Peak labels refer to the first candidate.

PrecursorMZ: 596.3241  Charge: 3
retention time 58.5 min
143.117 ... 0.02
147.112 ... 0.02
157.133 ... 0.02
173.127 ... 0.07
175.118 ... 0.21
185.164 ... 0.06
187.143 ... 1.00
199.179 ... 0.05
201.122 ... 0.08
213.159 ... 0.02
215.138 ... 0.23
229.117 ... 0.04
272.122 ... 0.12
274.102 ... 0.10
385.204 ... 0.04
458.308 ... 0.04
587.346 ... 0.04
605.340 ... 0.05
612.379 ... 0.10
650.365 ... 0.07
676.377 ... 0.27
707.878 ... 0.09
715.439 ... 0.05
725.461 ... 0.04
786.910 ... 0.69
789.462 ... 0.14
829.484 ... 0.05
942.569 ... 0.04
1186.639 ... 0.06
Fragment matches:
| m/z | ion |
|---|---|
| 175.118 | y1 |
| 458.308 | y4 |
| 587.346 | y5 |
| 715.439 | y6 |
| 829.484 | y7 |
| 942.569 | y8 |
| 1186.639 | y10 |
| 650.365 | y11^2 |
| 707.878 | y12^2 |
| 786.910 | y14^2 |
| 215.138 | b2 |
| 187.143 | a2 |
| 173.127 | internal IS-28 |
| 185.164 | internal VL-28 |
| 201.122 | internal IS |
| 213.159 | internal VL |
| 229.117 | internal DL |
| 274.102 | internal SAD |
Peptide: TISADLDELNKEVLAR (prob. 0.99)
PTMs: none
Molecular formula: C76H131N21O28
Theoretical neutral mass: 1785.9472 Da
Observed mass: 1785.950 Da

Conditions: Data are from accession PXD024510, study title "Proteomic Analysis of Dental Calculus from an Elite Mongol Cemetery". Sample details: organism: Homo sapiens; material: dental calculus (archaeological); extract: SP3 protein extraction, trypsin digest. The proteins underwent trypsin digestion. The data come from Q Exactive.